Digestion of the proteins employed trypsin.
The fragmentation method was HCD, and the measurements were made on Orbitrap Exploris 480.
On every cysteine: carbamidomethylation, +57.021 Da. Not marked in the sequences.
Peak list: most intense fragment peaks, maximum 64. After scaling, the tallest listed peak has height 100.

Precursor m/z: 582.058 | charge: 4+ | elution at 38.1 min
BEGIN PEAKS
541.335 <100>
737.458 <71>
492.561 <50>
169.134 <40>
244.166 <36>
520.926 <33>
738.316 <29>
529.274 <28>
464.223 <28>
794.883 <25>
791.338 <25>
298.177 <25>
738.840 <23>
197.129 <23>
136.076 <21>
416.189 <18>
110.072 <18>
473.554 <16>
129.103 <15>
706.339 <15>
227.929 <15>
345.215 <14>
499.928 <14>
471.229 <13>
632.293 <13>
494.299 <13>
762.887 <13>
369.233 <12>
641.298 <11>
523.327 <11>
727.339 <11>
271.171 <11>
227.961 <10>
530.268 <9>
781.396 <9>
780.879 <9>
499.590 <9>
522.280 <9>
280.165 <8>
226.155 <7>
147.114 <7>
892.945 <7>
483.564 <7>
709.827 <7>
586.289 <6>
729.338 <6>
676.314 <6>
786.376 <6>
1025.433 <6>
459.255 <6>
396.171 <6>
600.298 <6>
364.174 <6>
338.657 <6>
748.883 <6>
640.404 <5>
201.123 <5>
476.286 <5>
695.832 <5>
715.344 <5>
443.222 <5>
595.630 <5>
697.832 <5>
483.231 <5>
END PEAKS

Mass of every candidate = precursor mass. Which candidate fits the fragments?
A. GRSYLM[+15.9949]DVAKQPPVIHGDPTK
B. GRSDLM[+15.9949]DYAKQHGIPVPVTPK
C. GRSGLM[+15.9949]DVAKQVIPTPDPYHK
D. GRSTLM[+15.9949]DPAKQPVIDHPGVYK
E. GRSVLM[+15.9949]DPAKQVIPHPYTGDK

B: GRSDLM[+15.9949]DYAKQHGIPVPVTPK. Matched b and y ions by option: 3 for A, 22 for B, 1 for C, 1 for D and 1 for E.

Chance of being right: 99%
Labelled peaks: y5 (541.335), y7 (737.458), b13 3+ (492.561), internal-PV-CO (169.134), y2 (244.166), b5 (529.274), b14 2+ (794.883), b7 (791.338), internal-PVT (298.177), internal-PV (197.129), immonium Y (136.076), b4 (416.189), immonium H (110.072), b12 3+ (473.554), y1-H2O (129.103), y3 (345.215), b11-H2O 2+ (632.293), internal-PVPVT (494.299), y7 2+ (369.233), b11 2+ (641.298), y5-H2O (523.327), b7-CH4SO (727.339), y5 2+ (271.171), internal-PVT-H2O (280.165), y2-H2O (226.155), y1 (147.114), b16 2+ (892.945), b12 2+ (709.827), b13-H2O 2+ (729.338), b6 (676.314), b14-NH3 2+ (786.376), b9 (1025.433), b7 2+ (396.171), b6 2+ (338.657), y6 (640.404), internal-VT (201.123), b16 3+ (595.630)